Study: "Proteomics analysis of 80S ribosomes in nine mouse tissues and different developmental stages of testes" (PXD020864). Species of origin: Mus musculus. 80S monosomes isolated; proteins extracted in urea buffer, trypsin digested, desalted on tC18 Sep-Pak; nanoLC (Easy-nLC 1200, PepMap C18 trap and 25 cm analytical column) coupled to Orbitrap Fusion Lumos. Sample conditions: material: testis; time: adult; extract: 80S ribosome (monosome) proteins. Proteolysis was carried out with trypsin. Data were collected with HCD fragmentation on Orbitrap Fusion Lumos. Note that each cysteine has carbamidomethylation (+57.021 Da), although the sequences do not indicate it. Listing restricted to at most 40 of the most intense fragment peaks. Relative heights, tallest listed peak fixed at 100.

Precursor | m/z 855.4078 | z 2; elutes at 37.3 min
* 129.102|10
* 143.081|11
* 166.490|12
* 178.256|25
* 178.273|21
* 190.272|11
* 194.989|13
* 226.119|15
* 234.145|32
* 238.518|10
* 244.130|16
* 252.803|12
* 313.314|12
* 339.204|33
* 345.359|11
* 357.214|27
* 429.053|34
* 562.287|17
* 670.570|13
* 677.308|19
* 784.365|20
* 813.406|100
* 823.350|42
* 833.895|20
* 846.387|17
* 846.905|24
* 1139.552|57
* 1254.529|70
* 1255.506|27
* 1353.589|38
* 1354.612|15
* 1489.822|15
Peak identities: 234.145 is y2 +SK | 562.287 is y5 +QAE | 677.308 is y6 +D | 1254.529 is y11 | 1353.589 is y12 +V | 784.365 is y14^2+ +TL | 143.081 is b1 +(carb)-V | 244.130 is b2 +T | 357.214 is b3 +L | 129.102 is y1-H2O | 226.119 is b2-H2O | 339.204 is b3-H2O | 846.387 is parent-H2O^2+ | 846.905 is parent-NH3^2+
Hits: {"(carb)-VTLVDSSCKDQAESK": "strong, 85%"}
Chemical formula: C68H116N20O29S
Monoisotopic mass: 1708.7938 Da
Error: +4.2 ppm
Bonds covered: 7 of 14
Protein: Melanoma-associated antigen B4 (Mageb4, A2A9R3)
Organism: Mus musculus
Observed mass: 1708.801 Da
Residues the ladder does not order: D5-K9, Q11-E13, S14-K15